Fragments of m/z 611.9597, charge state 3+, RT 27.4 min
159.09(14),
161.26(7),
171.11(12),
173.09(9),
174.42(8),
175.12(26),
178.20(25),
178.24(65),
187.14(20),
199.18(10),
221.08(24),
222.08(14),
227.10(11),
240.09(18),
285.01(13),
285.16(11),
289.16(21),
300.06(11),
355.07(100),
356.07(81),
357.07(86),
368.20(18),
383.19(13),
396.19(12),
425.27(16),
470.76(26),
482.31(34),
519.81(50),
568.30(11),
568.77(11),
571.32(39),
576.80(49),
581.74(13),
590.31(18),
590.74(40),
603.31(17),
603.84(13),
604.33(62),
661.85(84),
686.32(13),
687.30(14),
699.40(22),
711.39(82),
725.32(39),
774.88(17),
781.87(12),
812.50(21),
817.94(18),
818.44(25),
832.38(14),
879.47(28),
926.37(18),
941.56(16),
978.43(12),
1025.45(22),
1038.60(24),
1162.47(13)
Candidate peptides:
  GITIN[Deamidated]TAHVEYETDNR: 70%
Neutral mass: 1832.857 Da
Identified fragments:
171.11	b2
175.12	y1
289.16	y2
725.32	y12^2
781.87	y13^2
832.38	y14^2
926.37	y7
1025.45	y8

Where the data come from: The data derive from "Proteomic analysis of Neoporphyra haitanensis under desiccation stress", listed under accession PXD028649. The biological source of the sample is Pyropia haitanensis. The proteins underwent trypsin digestion. MS instrument: Orbitrap Fusion Lumos | fragmentation: HCD.